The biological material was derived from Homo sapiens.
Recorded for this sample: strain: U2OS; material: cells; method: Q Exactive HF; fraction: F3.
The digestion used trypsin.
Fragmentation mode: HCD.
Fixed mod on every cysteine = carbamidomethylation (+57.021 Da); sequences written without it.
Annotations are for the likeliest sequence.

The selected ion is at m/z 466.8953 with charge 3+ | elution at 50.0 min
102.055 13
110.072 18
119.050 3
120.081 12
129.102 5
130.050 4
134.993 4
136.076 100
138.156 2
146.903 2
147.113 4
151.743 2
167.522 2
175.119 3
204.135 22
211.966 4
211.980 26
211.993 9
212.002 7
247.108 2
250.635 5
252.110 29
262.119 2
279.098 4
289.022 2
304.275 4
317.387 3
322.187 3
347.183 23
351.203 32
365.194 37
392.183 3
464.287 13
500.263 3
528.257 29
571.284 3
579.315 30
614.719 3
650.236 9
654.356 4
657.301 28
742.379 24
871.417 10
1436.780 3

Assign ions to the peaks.
ion	m/z
y1	147.113
y2	204.135
y3	351.203
y4	464.287
y5	579.315
y6	742.379
y7	871.417
b2	252.110
b3	365.194
b4	528.257
b5	657.301
y1-H2O	129.102
b3-H2O	347.183
a4	500.263
internal-YD	279.098
internal-YDL	392.183
immonium E	102.055
immonium H	110.072
immonium F	120.081
immonium Y	136.076

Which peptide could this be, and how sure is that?
HNLYEYDLFGK, high, 99%